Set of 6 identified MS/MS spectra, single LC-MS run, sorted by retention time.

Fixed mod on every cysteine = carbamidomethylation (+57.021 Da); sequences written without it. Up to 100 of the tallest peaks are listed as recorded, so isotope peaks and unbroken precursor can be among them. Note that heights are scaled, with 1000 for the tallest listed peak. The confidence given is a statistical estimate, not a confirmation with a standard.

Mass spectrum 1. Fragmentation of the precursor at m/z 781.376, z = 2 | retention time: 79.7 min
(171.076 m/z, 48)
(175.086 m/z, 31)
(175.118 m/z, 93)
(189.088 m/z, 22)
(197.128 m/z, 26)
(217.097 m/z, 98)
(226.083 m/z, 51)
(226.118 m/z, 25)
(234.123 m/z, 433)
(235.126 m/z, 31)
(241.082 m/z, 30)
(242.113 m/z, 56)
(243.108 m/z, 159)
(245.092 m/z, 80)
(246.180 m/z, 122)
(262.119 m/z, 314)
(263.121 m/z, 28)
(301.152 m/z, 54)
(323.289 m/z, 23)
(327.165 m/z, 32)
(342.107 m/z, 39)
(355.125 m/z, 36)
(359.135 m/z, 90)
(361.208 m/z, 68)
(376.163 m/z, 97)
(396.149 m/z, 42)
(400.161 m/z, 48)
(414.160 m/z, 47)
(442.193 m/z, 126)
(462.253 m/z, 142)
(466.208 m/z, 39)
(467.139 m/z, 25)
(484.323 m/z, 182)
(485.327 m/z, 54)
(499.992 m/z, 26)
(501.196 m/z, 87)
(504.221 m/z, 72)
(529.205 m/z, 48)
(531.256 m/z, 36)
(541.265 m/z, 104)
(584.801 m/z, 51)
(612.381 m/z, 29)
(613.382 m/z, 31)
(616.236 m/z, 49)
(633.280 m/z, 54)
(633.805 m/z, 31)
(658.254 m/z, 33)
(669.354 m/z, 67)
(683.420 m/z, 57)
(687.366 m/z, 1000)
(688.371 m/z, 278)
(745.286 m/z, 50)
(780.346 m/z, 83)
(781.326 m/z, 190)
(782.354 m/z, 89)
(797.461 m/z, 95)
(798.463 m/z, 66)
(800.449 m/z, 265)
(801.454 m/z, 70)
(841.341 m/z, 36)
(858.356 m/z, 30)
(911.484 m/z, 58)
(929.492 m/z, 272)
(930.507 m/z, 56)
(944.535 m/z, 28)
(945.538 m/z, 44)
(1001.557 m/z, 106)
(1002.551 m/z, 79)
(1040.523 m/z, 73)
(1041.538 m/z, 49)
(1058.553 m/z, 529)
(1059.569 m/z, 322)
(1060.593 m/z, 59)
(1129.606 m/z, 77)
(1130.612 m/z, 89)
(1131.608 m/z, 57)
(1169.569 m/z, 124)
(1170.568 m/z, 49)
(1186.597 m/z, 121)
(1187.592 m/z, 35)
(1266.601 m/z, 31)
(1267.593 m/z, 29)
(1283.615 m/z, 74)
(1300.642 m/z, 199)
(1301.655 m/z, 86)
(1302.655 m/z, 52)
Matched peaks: 246.180: y2+ +VK; 361.208: y3+ +D; 462.253: y4+ +T; 687.366: y6+ +PQ; 800.449: y7+ +L; 929.492: y8+ +E; 1186.597: y10+ +QE; 1300.642: y11+ +N; 262.119: b2+ +NF; 376.163: b3+ +N; 504.221: b4+ +Q; 669.354: y6-H2O+; 911.484: y8-H2O+; 1040.523: y9-H2O+; 1169.569: y10-NH3+; 584.801: y10-H2O++; 1283.615: y11-NH3+; 245.092: b2-NH3+; 359.135: b3-NH3+; 616.236: b5-NH3+; 745.286: b6-NH3+; 858.356: b7-NH3+; 234.123: a2+; 226.118: int. PQ; 243.108: int. NQ; 327.165: int. PQT; 442.193: int. PQTD; 501.196: int. NQEE; 541.265: int. PQTDV; 235.126: a2+ 13C; 263.121: b2+ 13C; 688.371: y6+ 13C; 801.454: y7+ 13C; 1170.568: y10-NH3+ 13C; 1187.592: y10+ 13C; 1301.655: y11+ 13C; 1302.655: y11+ 13C2
Possible peptides:
  NFNQEELPQTDVK [99%]
Mods: none
Matched intensity: 59%
Protein: Phosphoribosylformylglycinamidine synthase subunit PurL (purL, O67691)

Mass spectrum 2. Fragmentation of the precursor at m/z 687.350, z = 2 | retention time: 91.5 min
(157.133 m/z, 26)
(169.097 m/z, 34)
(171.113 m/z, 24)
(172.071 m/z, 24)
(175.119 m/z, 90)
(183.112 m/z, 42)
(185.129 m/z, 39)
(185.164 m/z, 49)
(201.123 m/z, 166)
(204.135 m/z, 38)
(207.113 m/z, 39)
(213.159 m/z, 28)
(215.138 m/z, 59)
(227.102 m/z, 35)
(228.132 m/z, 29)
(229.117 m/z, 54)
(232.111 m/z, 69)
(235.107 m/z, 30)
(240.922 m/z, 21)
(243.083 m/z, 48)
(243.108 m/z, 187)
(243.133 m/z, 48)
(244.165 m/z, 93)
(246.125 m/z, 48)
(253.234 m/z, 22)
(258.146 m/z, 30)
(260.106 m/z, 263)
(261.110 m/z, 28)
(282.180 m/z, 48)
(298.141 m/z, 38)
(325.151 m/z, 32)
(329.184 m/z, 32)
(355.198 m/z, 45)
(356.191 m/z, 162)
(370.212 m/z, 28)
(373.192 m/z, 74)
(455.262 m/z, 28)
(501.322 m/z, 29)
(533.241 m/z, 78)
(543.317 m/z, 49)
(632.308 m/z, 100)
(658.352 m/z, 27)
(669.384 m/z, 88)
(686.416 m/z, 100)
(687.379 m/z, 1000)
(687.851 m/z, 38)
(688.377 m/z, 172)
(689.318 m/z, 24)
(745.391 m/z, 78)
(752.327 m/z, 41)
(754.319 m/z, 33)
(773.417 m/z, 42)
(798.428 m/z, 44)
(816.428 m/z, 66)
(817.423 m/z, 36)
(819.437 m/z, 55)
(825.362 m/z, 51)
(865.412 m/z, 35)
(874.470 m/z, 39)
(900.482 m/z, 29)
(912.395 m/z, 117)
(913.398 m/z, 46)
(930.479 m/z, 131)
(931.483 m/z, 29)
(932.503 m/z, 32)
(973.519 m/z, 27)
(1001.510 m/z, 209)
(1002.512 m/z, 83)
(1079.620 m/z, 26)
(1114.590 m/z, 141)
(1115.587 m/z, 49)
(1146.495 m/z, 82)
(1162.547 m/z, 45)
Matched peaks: 244.165: y2+ +PK; 533.241: y4+ +CE; 632.308: y5+ +V; 745.391: y6+ +I; 816.428: y7+ +A; 930.479: y8+ +N; 1114.590: y10+ +IA; 260.106: b2+ +VC; 373.192: b3+ +I; 1001.510: b9+; 355.198: y3-H2O+; 798.428: y7-H2O+; 232.111: a2+; 370.212: int. IANA; 261.110: b2+ 13C; 931.483: y8+ 13C; 1002.512: b9+ 13C; 1115.587: y10+ 13C
Possible peptides:
  VCIANAIVCEPK [99%]
Mods: only the fixed ones
Matched intensity: 30%
Protein: ABC transporter (abcT9, O67913)

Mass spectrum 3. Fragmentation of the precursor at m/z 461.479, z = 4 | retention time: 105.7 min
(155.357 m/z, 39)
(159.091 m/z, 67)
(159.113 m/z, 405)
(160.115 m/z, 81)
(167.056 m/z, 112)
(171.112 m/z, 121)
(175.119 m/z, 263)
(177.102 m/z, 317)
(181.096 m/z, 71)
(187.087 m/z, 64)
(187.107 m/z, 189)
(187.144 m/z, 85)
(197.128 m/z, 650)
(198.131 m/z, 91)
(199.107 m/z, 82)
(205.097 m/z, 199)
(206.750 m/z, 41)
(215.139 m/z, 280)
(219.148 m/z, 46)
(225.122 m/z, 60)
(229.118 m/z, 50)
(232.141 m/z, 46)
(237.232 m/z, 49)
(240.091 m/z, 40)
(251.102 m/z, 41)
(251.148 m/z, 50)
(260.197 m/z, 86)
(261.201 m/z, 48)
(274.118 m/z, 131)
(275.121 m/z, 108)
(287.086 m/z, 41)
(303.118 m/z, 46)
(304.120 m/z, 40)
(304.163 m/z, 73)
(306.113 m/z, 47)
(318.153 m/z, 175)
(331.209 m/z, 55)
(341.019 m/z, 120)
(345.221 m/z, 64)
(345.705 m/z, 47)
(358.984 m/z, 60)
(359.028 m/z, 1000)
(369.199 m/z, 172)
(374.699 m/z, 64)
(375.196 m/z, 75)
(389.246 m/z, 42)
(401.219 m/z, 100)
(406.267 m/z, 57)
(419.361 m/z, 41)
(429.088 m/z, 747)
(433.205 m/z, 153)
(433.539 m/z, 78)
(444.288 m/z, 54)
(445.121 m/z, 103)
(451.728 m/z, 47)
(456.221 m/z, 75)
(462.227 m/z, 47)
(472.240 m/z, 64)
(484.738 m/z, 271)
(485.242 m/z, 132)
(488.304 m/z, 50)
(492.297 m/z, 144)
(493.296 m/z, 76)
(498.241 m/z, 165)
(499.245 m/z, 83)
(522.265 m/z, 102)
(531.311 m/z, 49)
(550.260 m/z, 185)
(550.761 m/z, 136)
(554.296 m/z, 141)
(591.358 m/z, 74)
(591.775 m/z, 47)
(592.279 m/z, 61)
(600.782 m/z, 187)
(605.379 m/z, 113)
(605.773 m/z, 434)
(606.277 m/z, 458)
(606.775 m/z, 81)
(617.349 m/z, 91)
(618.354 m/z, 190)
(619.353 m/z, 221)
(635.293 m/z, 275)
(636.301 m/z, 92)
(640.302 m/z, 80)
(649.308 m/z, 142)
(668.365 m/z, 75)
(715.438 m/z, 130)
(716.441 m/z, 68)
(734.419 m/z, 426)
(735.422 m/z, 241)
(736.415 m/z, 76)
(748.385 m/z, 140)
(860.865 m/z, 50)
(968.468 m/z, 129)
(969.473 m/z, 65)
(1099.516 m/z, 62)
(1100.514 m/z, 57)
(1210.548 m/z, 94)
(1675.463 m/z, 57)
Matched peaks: 175.119: y1+ +R; 369.199: y3+ +GH; 498.241: y4+ +E; 635.293: y5+ +H; 318.153: y5++; 748.385: y6+ +L; 374.699: y6++; 456.221: y7++ +Y; 968.468: y8+ +G; 484.738: y8++; 1099.516: y9+ +M; 550.260: y9++; 600.782: y10++ +T; 649.308: y11++ +P; 433.205: y11+++; 591.775: y10-H2O++; 640.302: y11-H2O++; 225.122: b2-H2O+; 215.139: a2+; 304.163: int. GFV; 401.219: int. GFVP; 433.539: y11+++ 13C; 485.242: y8++ 13C; 499.245: y4+ 13C; 550.761: y9++ 13C; 592.279: y10-H2O++ 13C; 636.301: y5+ 13C; 969.473: y8+ 13C; 1100.514: y9+ 13C
Possible peptides:
  EIGFVPTMGYLHEGHR [99%]
Mods: none
Matched intensity: 28%
Protein: Pantothenate synthetase (panC, O67891)

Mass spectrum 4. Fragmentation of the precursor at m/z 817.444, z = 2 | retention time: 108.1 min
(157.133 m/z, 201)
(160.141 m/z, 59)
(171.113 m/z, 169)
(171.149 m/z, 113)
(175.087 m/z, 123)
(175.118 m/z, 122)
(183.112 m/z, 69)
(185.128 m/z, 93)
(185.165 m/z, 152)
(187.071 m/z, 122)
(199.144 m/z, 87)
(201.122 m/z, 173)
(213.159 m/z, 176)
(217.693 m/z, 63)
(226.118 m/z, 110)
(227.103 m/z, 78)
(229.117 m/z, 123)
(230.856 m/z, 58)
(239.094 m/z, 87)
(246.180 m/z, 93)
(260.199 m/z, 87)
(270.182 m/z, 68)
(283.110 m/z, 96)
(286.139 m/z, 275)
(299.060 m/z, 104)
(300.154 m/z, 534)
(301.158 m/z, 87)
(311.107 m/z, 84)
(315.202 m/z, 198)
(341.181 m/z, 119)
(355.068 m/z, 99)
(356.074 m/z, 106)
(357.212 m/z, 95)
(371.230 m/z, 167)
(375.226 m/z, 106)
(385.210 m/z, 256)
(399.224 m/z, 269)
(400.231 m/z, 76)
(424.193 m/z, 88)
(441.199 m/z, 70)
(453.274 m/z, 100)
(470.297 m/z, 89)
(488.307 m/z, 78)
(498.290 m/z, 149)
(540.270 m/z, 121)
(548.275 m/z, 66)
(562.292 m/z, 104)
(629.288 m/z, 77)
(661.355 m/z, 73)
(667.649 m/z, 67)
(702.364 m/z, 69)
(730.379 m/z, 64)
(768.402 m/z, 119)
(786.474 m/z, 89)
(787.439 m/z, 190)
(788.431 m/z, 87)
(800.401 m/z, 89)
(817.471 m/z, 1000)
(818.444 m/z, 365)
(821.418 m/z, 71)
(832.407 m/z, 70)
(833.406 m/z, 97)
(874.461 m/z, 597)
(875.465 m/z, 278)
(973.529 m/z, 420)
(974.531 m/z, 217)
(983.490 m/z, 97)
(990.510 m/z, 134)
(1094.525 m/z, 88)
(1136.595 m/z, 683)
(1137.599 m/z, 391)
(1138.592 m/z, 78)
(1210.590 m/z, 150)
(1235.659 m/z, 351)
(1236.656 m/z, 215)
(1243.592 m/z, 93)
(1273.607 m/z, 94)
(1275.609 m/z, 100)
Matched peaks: 246.180: y2+ +VK; 375.226: y3+ +E; 488.307: y4+ +I; 874.461: y8+; 973.529: y9+ +V; 1136.595: y10+ +Y; 1235.659: y11+ +V; 171.113: b2+ +IG; 300.154: b3+ +E; 399.224: b4+ +V; 498.290: b5+ +V; 661.355: b6+ +Y; 357.212: y3-H2O+; 470.297: y4-H2O+; 385.210: y7-H2O++; 371.230: a4+; 171.149: int. VV-CO; 187.071: int. GE; 199.144: int. VV; 201.122: int. EV-CO; 229.117: int. EV; 286.139: int. GEV; 301.158: b3+ 13C; 400.231: b4+ 13C; 875.465: y8+ 13C; 974.531: y9+ 13C; 1137.599: y10+ 13C; 1138.592: y10+ 13C2; 1236.656: y11+ 13C
Possible peptides:
  IGEVVYVSGQNIEVK [99%]
Mods: none
Matched intensity: 51%
Protein: Fibronectin type-III domain-containing protein (aq_1501, O67471)

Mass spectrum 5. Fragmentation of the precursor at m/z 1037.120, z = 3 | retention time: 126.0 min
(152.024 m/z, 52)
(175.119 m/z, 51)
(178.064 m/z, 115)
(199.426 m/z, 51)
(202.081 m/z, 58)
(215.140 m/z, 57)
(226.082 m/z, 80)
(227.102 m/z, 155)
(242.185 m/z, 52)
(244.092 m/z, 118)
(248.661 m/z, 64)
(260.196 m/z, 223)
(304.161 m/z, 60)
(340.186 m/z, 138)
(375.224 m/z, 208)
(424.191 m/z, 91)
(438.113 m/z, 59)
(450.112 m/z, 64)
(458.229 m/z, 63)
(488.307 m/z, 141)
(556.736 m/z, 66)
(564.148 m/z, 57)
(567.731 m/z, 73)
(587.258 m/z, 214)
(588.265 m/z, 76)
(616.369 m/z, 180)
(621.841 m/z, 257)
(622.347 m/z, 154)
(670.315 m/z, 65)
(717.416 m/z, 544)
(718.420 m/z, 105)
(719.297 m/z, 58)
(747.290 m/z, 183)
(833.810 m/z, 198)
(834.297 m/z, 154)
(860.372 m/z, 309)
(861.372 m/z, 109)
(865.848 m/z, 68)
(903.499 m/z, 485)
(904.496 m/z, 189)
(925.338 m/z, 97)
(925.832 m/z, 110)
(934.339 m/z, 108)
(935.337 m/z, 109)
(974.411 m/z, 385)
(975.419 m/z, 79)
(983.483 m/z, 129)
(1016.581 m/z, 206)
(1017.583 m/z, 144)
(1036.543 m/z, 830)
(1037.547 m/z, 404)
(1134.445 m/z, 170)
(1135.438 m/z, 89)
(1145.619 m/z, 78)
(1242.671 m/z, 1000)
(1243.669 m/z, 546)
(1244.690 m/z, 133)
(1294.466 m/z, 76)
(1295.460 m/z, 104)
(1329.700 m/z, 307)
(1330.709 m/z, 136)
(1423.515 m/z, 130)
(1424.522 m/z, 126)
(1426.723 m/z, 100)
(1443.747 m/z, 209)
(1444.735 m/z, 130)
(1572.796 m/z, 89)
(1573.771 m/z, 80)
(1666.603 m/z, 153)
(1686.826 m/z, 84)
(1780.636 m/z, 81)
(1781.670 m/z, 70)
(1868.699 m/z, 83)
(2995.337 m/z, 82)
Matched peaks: 260.196: y2+ +LK; 375.224: y3+ +D; 488.307: y4+ +I; 616.369: y5+ +Q; 717.416: y6+ +T; 903.499: y7+ +W; 1016.581: y8+ +L; 1145.619: y9+ +E; 1242.671: y10+ +P; 621.841: y10++; 1329.700: y11+ +S; 1443.747: y12+ +N; 1572.796: y13+ +E; 1686.826: y14+ +N; 424.191: b4+; 587.258: b5+ +Y; 747.290: b6+ +C; 860.372: b7+ +I; 974.411: b8+ +N; 1134.445: b9+ +C; 567.731: b9++; 1294.466: b10+ +C; 1423.515: b11+ +E; 1666.603: b13+ +NE; 833.810: b13++; 1780.636: b14+ +N; 934.339: b15++ +S; 242.185: y2-H2O+; 1426.723: y12-NH3+; 925.338: b15-H2O++; 719.297: a6+; 202.081: int. NS; 226.082: int. EN-H2O; 227.102: int. PE; 244.092: int. EN; 340.186: int. PEL; 450.112: int. CCE; 588.265: b5+ 13C; 622.347: y10++ 13C; 718.420: y6+ 13C; 861.372: b7+ 13C; 904.496: y7+ 13C; 925.832: b15-H2O++ 13C; 975.419: b8+ 13C; 1017.583: y8+ 13C; 1243.669: y10+ 13C; 1295.460: b10+ 13C; 1330.709: y11+ 13C; 1424.522: b11+ 13C
Possible peptides:
  ASQHYCINCCENENSPELWTQIDLK [99%]
Mods: only the fixed ones
Matched intensity: 74%
Protein: Cyclic di-GMP-binding protein (aq_1400, O67400)

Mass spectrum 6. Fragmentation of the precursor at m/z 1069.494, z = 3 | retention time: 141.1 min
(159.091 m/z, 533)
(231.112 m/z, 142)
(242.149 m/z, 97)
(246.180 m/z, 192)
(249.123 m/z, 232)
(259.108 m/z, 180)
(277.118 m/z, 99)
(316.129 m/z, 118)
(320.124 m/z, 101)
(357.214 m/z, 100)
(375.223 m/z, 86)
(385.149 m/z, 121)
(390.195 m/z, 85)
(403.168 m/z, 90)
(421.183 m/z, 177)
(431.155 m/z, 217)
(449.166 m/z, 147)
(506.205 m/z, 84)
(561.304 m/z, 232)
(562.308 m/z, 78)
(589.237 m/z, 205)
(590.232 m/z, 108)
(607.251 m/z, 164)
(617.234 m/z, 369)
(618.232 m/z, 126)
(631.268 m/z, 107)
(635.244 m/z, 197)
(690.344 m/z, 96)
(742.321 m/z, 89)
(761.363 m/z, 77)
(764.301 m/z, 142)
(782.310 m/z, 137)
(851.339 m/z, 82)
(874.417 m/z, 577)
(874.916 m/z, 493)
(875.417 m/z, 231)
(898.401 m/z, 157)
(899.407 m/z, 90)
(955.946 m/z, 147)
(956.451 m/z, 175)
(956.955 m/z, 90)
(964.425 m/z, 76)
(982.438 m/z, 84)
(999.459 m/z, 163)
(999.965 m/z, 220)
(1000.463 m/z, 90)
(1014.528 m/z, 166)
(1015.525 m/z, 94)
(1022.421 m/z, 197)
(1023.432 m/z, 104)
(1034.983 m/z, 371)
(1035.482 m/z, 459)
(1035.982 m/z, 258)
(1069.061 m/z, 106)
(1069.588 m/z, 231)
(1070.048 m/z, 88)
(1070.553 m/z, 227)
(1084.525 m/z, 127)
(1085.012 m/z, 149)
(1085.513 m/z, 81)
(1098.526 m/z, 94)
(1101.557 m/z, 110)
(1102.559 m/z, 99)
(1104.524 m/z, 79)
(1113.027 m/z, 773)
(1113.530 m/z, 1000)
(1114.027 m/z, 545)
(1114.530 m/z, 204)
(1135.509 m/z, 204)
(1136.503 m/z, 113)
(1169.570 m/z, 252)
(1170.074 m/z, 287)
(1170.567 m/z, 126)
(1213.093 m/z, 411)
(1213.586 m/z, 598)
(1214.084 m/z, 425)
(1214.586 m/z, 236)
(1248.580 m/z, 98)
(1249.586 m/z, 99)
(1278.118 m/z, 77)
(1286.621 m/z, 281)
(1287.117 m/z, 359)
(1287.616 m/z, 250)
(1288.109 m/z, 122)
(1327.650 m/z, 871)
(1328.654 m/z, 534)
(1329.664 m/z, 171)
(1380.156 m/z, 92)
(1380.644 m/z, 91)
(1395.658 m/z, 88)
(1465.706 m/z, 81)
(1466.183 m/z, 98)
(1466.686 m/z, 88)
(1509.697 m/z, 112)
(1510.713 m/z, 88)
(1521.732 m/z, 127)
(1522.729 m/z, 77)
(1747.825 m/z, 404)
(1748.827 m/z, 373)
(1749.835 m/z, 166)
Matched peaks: 246.180: y2+ +VK; 375.223: y3+ +E; 561.304: y4+ +W; 690.344: y5+ +E; 1014.528: y8+ +PNL; 1101.557: y9+ +S; 1327.650: y11+ +PE; 1521.732: y13+ +GH; 761.363: y13++; 1747.825: y15+ +PE; 874.417: y15++; 955.946: y16++ +Y; 999.459: y17++ +S; 1034.983: y18++ +A; 1084.525: y19++ +V; 1113.027: y20++ +G; 1169.570: y21++ +I; 1213.093: y22++ +S; 1286.621: y23++ +F; 277.118: b2+ +EF; 449.166: b4+ +GD; 635.244: b5+ +W; 782.310: b6+ +F; 982.438: b8+ +SI; 357.214: y3-H2O+; 1104.524: y20-NH3++; 1278.118: y23-NH3++; 259.108: b2-H2O+; 316.129: b3-H2O+; 431.155: b4-H2O+; 617.234: b5-H2O+; 764.301: b6-H2O+; 851.339: b7-H2O+; 964.425: b8-H2O+; 249.123: a2+; 607.251: a5+; 320.124: int. FGD; 421.183: int. WFS; 506.205: int. FGDW; 159.091: immonium W; 562.308: y4+ 13C; 618.232: b5-H2O+ 13C; 874.916: y15++ 13C; 875.417: y15++ 13C2; 956.451: y16++ 13C; 956.955: y16++ 13C2; 999.965: y17++ 13C; 1000.463: y17++ 13C2; 1015.525: y8+ 13C; 1035.482: y18++ 13C; 1035.982: y18++ 13C2; 1102.559: y9+ 13C; 1113.530: y20++ 13C; 1114.027: y20++ 13C2; 1114.530: y20++ 13C3; 1170.074: y21++ 13C; 1170.567: y21++ 13C2; 1213.586: y22++ 13C; 1214.084: y22++ 13C2; 1214.586: y22++ 13C3; 1287.117: y23++ 13C; 1287.616: y23++ 13C2; 1288.109: y23++ 13C3; 1328.654: y11+ 13C; 1329.664: y11+ 13C2; 1522.729: y13+ 13C; 1748.827: y15+ 13C; 1749.835: y15+ 13C2
Possible peptides:
  EFGDWFSIGVASYPEGHPESPNLEWEVK [99%]
Mods: none
Matched intensity: 81%
Protein: 5,10-methylenetetrahydrofolate reductase (metF, O67422)

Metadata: Species sampled: Aquifex aeolicus. The sample: strain: VF5; material: cells; medium: SME mineral medium with thiosulfate under H2/CO2; time: late exponential phase; extract: total protein extract (5% SDS), S-Trap digestion. Peptides were produced with trypsin as the protease. Acquisition: HCD on Q Exactive.